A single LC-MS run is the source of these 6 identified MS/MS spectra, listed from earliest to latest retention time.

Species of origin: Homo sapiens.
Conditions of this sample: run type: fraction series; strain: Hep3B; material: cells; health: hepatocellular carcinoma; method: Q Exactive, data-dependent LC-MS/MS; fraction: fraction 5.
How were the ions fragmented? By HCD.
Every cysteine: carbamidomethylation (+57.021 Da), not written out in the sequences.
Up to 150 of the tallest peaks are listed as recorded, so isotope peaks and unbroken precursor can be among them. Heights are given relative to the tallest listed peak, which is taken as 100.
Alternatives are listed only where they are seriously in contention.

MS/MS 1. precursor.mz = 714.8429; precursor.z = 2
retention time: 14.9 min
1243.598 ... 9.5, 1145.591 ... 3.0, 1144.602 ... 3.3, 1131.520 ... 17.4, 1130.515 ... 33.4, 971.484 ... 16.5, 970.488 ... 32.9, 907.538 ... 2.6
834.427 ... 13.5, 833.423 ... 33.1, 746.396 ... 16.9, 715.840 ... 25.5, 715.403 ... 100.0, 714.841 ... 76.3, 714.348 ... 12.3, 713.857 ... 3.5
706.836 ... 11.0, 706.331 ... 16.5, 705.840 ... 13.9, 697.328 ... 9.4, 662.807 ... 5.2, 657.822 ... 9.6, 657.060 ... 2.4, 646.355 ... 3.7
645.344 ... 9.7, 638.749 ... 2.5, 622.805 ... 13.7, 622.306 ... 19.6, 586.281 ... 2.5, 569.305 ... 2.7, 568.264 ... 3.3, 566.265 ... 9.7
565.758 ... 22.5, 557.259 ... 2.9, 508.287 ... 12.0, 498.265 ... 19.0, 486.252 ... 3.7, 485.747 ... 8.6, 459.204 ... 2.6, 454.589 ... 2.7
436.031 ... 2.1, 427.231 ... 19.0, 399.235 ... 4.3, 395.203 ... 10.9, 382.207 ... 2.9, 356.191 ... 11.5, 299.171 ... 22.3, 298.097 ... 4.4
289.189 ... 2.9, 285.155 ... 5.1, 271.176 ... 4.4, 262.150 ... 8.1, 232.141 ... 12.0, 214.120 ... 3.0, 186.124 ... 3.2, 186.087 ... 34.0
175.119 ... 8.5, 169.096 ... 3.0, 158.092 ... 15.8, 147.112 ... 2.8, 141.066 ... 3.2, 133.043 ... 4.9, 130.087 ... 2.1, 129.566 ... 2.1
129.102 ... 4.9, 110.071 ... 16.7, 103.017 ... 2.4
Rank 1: NALCHSTHLYGR
Conf.: 99%
Backbone bonds with an ion: 11 of 11
Matched peaks: y(1)+ = 175.119, y(2)+ = 232.141, y(3)+ = 395.203, y(4)+ = 508.287, y(5)+ = 645.344, y(6)+ = 746.396, y(7)+ = 833.423, y(8)+ = 970.488, y(8)++ = 485.747, y(9)+ = 1130.515, y(9)++ = 565.758, y(10)+ = 1243.598, y(10)++ = 622.306, y(11)++ = 657.822, b(2)+ = 186.087, b(3)+ = 299.171, b(4)+ = 459.204, a(2)+ = 158.092, a(3)+ = 271.176, precursor-H2O++ = 705.840, precursor-NH3++ = 706.331, precursor++ = 714.841, int. CH = 298.097, Imm-H = 110.071, Imm-C(cam) = 133.043, y(8)++ iso1 = 486.252, y(9)++ iso1 = 566.265, y(10)++ iso1 = 622.805, precursor-NH3++ iso1 = 706.836, y(7)+ iso1 = 834.427, y(8)+ iso1 = 971.484, y(9)+ iso1 = 1131.520

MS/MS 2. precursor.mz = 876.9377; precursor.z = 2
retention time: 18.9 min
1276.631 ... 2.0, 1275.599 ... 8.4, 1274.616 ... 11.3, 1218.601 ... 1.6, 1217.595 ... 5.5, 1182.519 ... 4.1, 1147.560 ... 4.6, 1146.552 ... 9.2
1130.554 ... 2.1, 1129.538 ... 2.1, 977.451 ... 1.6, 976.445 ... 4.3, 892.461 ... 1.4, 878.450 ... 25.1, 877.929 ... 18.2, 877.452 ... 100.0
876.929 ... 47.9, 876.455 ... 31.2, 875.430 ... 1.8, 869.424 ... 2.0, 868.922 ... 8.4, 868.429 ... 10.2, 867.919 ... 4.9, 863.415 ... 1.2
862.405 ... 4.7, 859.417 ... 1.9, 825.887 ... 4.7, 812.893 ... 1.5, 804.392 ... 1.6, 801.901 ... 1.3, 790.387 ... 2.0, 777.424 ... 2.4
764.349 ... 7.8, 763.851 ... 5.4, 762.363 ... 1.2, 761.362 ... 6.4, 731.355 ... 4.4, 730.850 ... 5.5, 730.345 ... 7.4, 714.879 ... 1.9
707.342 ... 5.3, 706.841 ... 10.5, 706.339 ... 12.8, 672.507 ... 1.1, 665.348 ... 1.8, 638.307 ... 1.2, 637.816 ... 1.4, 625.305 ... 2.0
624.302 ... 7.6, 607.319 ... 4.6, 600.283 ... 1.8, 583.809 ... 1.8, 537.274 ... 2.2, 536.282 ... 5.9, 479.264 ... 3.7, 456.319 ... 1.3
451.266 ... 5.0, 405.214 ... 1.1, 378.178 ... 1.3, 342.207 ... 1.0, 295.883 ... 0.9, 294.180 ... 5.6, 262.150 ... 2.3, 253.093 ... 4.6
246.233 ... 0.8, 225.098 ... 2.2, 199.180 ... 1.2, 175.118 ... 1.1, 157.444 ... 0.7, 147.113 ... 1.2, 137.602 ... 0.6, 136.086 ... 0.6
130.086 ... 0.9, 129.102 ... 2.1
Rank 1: LLDHGAGINTHSNEFK
Conf.: 99%
Backbone bonds with an ion: 12 of 15
Matched peaks: y(1)+ = 147.113, y(2)+ = 294.180, y(4)+ = 537.274, y(5)+ = 624.302, y(6)+ = 761.362, y(7)+ = 862.405, y(8)+ = 976.445, y(10)+ = 1146.552, y(11)+ = 1217.595, y(12)+ = 1274.616, y(12)++ = 637.816, y(13)++ = 706.339, y(14)++ = 763.851, b(3)+ = 342.207, b(4)+ = 479.264, b(5)+ = 536.282, b(6)+ = 607.319, b(8)+ = 777.424, b(14)++ = 730.345, y(1)-H2O+ = 129.102, y(1)-NH3+ = 130.086, y(3)-H2O+ = 405.214, y(10)-NH3+ = 1129.538, b(12)-NH3++ = 600.283, a(2)+ = 199.180, a(4)+ = 451.266, precursor-H2O++ = 867.919, precursor-NH3++ = 868.429, int. HS = 225.098, int. DH = 253.093, y(5)+ iso1 = 625.305, y(13)++ iso1 = 706.841, y(13)++ iso2 = 707.342, b(14)++ iso1 = 730.850, b(14)++ iso2 = 731.355, y(6)+ iso1 = 762.363, y(14)++ iso1 = 764.349, y(7)+ iso1 = 863.415, y(8)+ iso1 = 977.451, y(10)+ iso1 = 1147.560, y(11)+ iso1 = 1218.601

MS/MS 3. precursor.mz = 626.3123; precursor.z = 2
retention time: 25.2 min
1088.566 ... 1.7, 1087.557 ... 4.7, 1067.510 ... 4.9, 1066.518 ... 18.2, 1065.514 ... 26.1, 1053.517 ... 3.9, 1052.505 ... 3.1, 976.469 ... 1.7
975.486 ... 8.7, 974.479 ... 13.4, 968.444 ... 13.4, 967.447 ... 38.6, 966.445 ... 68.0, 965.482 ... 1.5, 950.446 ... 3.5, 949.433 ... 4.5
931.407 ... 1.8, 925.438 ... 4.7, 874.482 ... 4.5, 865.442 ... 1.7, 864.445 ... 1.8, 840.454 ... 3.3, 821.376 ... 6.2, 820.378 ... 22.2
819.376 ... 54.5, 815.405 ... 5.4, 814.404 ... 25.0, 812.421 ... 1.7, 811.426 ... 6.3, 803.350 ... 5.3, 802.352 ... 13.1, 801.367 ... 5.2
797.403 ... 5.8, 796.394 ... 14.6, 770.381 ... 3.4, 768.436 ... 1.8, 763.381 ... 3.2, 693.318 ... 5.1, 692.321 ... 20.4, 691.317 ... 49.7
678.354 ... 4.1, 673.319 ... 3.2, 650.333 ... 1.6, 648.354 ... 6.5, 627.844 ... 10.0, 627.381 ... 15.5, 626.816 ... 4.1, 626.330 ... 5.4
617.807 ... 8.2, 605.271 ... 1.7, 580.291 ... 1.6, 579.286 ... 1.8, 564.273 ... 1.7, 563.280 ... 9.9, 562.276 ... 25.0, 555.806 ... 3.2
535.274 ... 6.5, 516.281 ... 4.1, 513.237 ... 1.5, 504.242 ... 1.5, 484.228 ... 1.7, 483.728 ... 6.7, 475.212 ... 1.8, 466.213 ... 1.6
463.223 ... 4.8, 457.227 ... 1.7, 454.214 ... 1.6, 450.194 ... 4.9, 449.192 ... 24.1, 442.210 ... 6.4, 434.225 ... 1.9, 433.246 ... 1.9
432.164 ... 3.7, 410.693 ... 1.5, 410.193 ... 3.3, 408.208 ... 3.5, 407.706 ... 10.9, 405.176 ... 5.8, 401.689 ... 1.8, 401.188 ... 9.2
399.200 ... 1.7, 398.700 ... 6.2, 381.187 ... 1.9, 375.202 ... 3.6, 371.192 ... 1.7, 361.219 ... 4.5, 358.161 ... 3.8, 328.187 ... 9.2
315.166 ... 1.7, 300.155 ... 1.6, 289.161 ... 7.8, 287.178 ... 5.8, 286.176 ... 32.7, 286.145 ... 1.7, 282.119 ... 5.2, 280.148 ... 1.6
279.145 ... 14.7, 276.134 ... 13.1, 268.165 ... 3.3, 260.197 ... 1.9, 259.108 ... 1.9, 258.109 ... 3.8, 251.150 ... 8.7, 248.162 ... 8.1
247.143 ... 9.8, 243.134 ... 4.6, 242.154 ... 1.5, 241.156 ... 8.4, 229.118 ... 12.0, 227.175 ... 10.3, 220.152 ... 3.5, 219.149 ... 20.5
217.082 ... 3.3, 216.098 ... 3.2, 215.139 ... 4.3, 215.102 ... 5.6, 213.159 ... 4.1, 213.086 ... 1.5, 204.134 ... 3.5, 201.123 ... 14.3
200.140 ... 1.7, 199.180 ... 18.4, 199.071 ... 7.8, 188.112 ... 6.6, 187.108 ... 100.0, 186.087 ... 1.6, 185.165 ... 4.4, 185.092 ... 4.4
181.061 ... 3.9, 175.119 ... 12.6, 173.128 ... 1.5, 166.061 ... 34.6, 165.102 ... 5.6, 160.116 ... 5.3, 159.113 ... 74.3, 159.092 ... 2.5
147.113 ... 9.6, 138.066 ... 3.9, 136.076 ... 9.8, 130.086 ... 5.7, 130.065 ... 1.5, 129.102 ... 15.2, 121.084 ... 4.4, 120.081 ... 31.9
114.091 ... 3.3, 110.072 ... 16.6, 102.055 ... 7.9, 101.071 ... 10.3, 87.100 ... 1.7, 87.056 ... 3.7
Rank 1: SVVFQEICNR
Conf.: 99%
Backbone bonds with an ion: 8 of 9
Matched peaks: y(1)+ = 175.119, y(2)+ = 289.161, y(3)+ = 449.192, y(4)+ = 562.276, y(5)+ = 691.317, y(6)+ = 819.376, y(6)++ = 410.193, y(7)+ = 966.445, y(7)++ = 483.728, y(8)+ = 1065.514, b(2)+ = 187.108, b(3)+ = 286.176, b(4)+ = 433.246, y(3)-NH3+ = 432.164, y(6)-H2O+ = 801.367, y(6)-NH3+ = 802.352, y(6)-H2O++ = 401.188, y(7)-NH3++ = 475.212, b(3)-H2O+ = 268.165, b(6)-NH3+ = 673.319, a(2)+ = 159.113, int. EI-CO = 215.139, int. VF-CO = 219.149, int. EI = 243.134, int. VF = 247.143, int. QE = 258.109, int. FQ = 276.134, int. QEI = 371.192, int. VFQ = 375.202, int. FQE = 405.176, int. VFQE = 504.242, Imm-N = 87.056, Imm-Q = 101.071, Imm-E = 102.055, Imm-F = 120.081, Imm-F iso1 = 121.084, a(2)+ iso1 = 160.116, b(2)+ iso1 = 188.112, int. VF-CO iso1 = 220.152, b(3)+ iso1 = 287.178, y(6)-H2O++ iso1 = 401.689, y(6)++ iso1 = 410.693, y(3)+ iso1 = 450.194, y(7)++ iso1 = 484.228, y(4)+ iso1 = 563.280, y(5)+ iso1 = 692.321, y(5)+ iso2 = 693.318, y(6)-NH3+ iso1 = 803.350, y(6)+ iso1 = 820.378, y(6)+ iso2 = 821.376, y(7)+ iso1 = 967.447, y(7)+ iso2 = 968.444, y(8)+ iso1 = 1066.518

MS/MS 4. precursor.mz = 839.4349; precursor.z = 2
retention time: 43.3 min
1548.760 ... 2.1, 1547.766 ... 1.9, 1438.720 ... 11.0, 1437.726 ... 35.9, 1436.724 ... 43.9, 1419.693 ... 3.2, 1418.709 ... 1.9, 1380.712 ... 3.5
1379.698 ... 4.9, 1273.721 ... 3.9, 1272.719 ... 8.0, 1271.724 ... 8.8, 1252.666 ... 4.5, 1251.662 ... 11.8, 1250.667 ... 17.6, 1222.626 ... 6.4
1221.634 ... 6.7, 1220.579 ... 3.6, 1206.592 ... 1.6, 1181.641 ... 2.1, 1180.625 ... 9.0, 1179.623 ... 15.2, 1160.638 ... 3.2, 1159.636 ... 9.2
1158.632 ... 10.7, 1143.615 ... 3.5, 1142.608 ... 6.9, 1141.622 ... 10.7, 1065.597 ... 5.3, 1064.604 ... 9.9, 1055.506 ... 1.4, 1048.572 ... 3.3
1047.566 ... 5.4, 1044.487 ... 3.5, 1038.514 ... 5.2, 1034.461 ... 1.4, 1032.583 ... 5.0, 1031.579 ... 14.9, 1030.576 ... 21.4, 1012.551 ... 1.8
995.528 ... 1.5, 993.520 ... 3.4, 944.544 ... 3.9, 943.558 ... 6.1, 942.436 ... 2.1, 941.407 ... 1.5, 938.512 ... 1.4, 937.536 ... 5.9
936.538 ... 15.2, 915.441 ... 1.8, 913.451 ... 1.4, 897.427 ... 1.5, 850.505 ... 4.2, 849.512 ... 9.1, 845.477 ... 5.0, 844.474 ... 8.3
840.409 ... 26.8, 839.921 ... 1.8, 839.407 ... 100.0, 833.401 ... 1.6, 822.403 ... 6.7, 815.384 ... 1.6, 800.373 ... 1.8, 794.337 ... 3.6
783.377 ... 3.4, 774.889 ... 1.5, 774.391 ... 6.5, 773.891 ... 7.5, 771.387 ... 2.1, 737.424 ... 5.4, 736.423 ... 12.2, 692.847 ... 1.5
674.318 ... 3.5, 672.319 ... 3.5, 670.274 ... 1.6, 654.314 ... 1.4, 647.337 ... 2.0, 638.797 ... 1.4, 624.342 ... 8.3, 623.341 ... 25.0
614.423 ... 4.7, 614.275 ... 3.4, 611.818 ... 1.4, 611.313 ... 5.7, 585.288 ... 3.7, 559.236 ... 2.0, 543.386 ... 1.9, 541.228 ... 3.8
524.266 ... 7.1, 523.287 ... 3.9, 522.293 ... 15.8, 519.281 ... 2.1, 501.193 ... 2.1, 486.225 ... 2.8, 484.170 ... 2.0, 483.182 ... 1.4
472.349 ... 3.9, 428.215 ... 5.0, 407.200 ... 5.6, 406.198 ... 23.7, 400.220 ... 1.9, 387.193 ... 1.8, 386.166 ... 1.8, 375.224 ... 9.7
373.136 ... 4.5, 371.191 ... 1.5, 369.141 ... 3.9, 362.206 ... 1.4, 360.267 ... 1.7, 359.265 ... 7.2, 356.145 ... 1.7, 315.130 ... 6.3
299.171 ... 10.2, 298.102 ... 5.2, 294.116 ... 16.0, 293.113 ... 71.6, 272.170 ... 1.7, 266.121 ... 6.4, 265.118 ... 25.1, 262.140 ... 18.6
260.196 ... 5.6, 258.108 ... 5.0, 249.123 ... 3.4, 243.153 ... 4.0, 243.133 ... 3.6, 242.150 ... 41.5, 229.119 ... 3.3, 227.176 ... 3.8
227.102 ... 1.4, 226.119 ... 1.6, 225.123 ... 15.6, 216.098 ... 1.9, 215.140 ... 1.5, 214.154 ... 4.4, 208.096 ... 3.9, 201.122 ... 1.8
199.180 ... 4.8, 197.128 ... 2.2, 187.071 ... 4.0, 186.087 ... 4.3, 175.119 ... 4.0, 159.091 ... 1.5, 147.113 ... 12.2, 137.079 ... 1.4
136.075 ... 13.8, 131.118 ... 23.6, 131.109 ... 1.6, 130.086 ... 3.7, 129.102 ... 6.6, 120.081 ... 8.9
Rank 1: LQGEADQSLLTFIDK
Conf.: 99%
Backbone bonds with an ion: 13 of 14
Matched peaks: y(1)+ = 147.113, y(2)+ = 262.140, y(3)+ = 375.224, y(4)+ = 522.293, y(5)+ = 623.341, y(6)+ = 736.423, y(7)+ = 849.512, y(8)+ = 936.538, y(9)+ = 1064.604, y(10)+ = 1179.623, y(11)+ = 1250.667, y(12)+ = 1379.698, y(13)+ = 1436.724, b(2)+ = 242.150, b(3)+ = 299.171, b(4)+ = 428.215, b(6)+ = 614.275, y(1)-H2O+ = 129.102, y(1)-NH3+ = 130.086, y(9)-NH3+ = 1047.566, y(13)-H2O+ = 1418.709, y(13)-NH3+ = 1419.693, y(14)-NH3+ = 1547.766, y(14)-H2O++ = 773.891, b(2)-NH3+ = 225.123, b(10)-NH3+ = 1038.514, a(2)+ = 214.154, a(4)+ = 400.220, int. QG = 186.087, int. GE = 187.071, int. LT-H2O = 197.128, int. LL-CO = 199.180, int. SL = 201.122, int. LT = 215.140, int. QS = 216.098, int. LL = 227.176, int. ID = 229.119, int. TF = 249.123, int. GEA = 258.108, int. QGE = 315.130, int. LTF = 362.206, int. GEAD = 373.136, int. QGEA = 386.166, Imm-F = 120.081, b(2)+ iso1 = 243.153, y(5)+ iso1 = 624.342, y(6)+ iso1 = 737.424, y(14)-H2O++ iso1 = 774.391, y(14)-H2O++ iso2 = 774.889, y(8)+ iso1 = 937.536, y(9)-NH3+ iso1 = 1048.572, y(10)+ iso1 = 1180.625, y(11)+ iso1 = 1251.662, y(11)+ iso2 = 1252.666, y(12)+ iso1 = 1380.712, y(13)+ iso1 = 1437.726, y(13)+ iso2 = 1438.720, y(14)-NH3+ iso1 = 1548.760

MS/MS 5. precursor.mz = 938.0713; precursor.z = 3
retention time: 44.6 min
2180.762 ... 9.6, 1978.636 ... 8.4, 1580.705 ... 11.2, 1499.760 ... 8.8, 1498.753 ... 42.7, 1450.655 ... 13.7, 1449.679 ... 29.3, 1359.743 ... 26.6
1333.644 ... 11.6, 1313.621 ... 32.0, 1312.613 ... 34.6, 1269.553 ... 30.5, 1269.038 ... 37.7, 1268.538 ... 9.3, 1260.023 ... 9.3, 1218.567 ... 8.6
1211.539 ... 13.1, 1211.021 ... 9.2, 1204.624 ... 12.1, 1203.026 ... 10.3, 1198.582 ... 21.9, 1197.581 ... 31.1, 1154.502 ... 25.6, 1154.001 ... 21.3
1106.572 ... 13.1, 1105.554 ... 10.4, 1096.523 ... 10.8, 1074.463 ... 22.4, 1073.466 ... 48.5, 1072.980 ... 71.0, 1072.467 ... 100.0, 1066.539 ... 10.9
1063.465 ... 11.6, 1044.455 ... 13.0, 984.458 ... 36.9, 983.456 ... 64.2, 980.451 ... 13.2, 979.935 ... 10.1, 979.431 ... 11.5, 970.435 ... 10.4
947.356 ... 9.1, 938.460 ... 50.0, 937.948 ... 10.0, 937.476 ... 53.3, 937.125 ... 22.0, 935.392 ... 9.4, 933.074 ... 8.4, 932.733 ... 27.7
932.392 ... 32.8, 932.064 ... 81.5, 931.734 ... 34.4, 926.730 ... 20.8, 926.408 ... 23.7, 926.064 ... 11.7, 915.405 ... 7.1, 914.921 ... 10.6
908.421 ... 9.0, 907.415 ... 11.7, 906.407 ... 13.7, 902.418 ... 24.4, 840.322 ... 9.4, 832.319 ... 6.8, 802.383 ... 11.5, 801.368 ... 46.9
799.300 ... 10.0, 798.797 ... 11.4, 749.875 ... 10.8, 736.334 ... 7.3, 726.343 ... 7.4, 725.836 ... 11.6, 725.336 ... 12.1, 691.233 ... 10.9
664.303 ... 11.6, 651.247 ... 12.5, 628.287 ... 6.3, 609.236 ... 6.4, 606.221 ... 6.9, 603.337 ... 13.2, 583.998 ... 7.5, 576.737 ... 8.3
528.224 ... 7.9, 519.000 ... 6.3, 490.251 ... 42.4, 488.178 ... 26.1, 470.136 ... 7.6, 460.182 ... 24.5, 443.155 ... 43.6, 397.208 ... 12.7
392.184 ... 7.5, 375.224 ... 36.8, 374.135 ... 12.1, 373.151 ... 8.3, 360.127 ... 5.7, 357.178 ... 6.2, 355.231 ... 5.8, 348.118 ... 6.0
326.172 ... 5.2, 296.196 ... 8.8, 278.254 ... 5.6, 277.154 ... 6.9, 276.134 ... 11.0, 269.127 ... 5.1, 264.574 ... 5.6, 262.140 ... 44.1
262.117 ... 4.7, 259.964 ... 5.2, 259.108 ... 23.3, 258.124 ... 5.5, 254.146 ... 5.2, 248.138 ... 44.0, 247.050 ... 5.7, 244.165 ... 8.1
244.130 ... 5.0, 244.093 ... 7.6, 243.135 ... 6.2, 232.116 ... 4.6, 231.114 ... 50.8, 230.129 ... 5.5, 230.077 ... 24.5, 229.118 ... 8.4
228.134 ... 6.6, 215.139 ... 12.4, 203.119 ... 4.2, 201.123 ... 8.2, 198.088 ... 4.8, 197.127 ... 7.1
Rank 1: QFDNYGEEFTMHDTIGCYLDIDK at M+1
Conf.: 90%
Backbone bonds with an ion: 16 of 22
Matched peaks: y(2)+ = 262.140, y(3)+ = 375.224, y(4)+ = 490.251, y(5)+ = 603.337, y(8)+ = 983.456, y(9)+ = 1096.523, y(10)+ = 1197.581, y(11)+ = 1312.613, y(12)+ = 1449.679, y(12)++ = 725.336, y(13)+ = 1580.705, y(15)++ = 914.921, y(16)++ = 979.431, y(18)++ = 1072.467, y(19)++ = 1154.001, y(20)++ = 1211.021, y(21)++ = 1268.538, b(2)+ = 276.134, y(2)-H2O+ = 244.130, y(15)-NH3++ = 906.407, y(16)-H2O++ = 970.435, y(18)-H2O++ = 1063.465, y(21)-NH3++ = 1260.023, b(2)-H2O+ = 258.124, b(2)-NH3+ = 259.108, b(3)-H2O+ = 373.151, b(3)-NH3+ = 374.135, b(4)-NH3+ = 488.178, b(5)-NH3+ = 651.247, b(13)-H2O++ = 798.797, a(2)+ = 248.138, precursor-H2O+++ = 931.734, precursor-NH3+++ = 932.064, int. TI-H2O = 197.127, int. LD-CO = 201.123, int. TI = 215.139, int. LD = 229.118, int. DN = 230.077, int. YL = 277.154, int. YLD = 392.184, y(12)++ iso1 = 725.836, y(12)++ iso2 = 726.343, b(13)-H2O++ iso1 = 799.300, precursor-NH3+++ iso1 = 932.392, precursor-NH3+++ iso2 = 932.733, precursor-NH3+++ iso3 = 933.074, y(16)++ iso1 = 979.935, y(8)+ iso1 = 984.458, y(19)++ iso1 = 1154.502, y(10)+ iso1 = 1198.582, y(21)++ iso1 = 1269.038, y(11)+ iso1 = 1313.621

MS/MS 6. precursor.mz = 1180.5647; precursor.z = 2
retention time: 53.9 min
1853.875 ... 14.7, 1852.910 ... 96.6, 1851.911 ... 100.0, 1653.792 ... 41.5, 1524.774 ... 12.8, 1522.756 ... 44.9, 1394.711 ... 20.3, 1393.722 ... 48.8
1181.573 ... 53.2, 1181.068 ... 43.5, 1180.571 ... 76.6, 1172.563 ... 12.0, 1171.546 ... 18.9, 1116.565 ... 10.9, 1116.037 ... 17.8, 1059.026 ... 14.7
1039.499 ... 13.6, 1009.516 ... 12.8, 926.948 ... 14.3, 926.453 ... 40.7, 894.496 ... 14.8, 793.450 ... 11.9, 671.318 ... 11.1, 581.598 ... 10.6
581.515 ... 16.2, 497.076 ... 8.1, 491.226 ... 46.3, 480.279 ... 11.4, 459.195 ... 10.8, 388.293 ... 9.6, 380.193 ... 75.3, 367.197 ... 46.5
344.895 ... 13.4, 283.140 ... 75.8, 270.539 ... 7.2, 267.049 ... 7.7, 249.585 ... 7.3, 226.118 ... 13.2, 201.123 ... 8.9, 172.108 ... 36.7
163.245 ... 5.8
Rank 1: EPGPQPTMEGDVLDTLEALGYK
Conf.: 90%
Backbone bonds with an ion: 10 of 21
Matched peaks: y(3)+ = 367.197, y(4)+ = 480.279, y(7)+ = 793.450, y(8)+ = 894.496, y(9)+ = 1009.516, y(13)+ = 1393.722, y(14)+ = 1522.756, y(15)+ = 1653.792, y(17)+ = 1851.911, y(17)++ = 926.453, y(21)++ = 1116.037, y(20)-NH3++ = 1059.026, b(5)-H2O+ = 491.226, precursor-H2O++ = 1171.546, precursor++ = 1180.571, int. PQ = 226.118, int. GPQ = 283.140, int. PGPQ = 380.193, y(17)++ iso1 = 926.948, precursor++ iso1 = 1181.068, precursor++ iso2 = 1181.573, y(17)+ iso1 = 1852.910